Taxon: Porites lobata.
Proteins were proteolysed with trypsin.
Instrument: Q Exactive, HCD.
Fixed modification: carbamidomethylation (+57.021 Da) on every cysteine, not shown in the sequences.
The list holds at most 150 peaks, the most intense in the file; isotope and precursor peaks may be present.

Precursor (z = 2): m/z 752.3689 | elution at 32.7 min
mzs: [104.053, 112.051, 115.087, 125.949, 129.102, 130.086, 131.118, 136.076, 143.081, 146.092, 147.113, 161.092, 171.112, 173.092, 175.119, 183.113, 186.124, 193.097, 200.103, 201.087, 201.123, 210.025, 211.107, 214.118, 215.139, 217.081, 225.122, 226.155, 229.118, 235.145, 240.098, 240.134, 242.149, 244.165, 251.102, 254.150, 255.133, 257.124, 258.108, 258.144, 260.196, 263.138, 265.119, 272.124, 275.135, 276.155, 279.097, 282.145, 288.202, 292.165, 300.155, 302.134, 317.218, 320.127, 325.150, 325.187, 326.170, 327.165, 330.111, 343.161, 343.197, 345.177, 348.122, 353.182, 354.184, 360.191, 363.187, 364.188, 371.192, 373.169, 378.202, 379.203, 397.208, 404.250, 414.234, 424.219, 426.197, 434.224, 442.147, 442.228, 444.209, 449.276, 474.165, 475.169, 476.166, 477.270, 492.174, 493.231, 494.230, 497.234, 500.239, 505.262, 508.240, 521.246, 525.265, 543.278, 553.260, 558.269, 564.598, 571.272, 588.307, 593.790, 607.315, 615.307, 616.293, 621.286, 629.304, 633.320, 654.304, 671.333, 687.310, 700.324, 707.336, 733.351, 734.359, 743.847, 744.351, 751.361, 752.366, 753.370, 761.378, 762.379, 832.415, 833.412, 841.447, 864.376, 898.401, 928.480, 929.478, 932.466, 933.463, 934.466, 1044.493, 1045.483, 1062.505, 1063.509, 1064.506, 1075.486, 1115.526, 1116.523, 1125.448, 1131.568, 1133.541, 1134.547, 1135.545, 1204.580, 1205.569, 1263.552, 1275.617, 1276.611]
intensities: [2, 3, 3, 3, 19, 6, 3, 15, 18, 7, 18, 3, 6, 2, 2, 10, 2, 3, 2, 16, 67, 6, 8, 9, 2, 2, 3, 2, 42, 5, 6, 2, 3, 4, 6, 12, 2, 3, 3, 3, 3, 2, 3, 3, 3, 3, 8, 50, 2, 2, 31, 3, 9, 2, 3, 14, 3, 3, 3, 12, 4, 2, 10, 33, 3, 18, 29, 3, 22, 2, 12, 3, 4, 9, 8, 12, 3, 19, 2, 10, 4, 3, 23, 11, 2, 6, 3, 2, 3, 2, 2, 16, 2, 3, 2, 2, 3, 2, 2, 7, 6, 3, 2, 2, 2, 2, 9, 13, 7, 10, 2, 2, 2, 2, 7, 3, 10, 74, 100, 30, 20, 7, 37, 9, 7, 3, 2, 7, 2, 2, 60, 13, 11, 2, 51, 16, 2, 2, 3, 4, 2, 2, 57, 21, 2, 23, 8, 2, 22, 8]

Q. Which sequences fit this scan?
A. EVAAAETAQQAASEK, probability 99%

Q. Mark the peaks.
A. 115.09 = int. AA-CO | 129.10 = y_1-H2O | 130.09 = y_1-NH3 | 143.08 = int. AA | 147.11 = y_1 | 171.11 = int. VA | 173.09 = int. TA | 200.10 = int. AQ | 201.09 = int. AE | 201.12 = a_2 | 211.11 = b_2-H2O | 214.12 = int. AAA | 217.08 = int. SE | 229.12 = b_2 | 242.15 = int. VAA | 257.12 = int. QQ | 258.14 = y_2-H2O | 272.12 = int. AAE | 276.16 = y_2 | 282.15 = b_3-H2O | 300.16 = b_3 | 302.13 = int. AET | 343.16 = int. AAAE | 343.20 = a_4 | 345.18 = y_3-H2O | 353.18 = b_4-H2O | 354.18 = b_4-H2O iso1 | 363.19 = y_3 | 364.19 = y_3 iso1 | 371.19 = b_4 | 373.17 = int. AAET | 414.23 = a_5 | 424.22 = b_5-H2O | 434.22 = y_4 | 442.23 = b_5 | 505.26 = y_5 | 543.28 = a_6 | 553.26 = b_6-H2O | 558.27 = y_11-H2O²⁺ | 571.27 = b_6 | 593.79 = y_12-H2O²⁺ | 615.31 = y_6-H2O | 616.29 = y_6-NH3 | 629.30 = y_13-H2O²⁺ | 633.32 = y_6 | 654.30 = b_7-H2O | 743.85 = precursor-NH3²⁺ | 744.35 = y_7-NH3 | 752.37 = precursor²⁺ | 761.38 = y_7 | 762.38 = y_7 iso1 | 832.42 = y_8 | 833.41 = y_8 iso1 | 933.46 = y_9 | 934.47 = y_9 iso1 | 1044.49 = y_10-H2O | 1045.48 = y_10-NH3 | 1062.51 = y_10 | 1063.51 = y_10 iso1 | 1064.51 = y_10 iso2 | 1115.53 = y_11-H2O | 1116.52 = y_11-NH3 | 1133.54 = y_11 | 1134.55 = y_11 iso1 | 1135.55 = y_11 iso2 | 1204.58 = y_12 | 1275.62 = y_13 | 1276.61 = y_13 iso1

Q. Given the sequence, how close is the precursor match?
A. Using the theoretical m/z of 752.3679, one obtains an error of +1.3 ppm.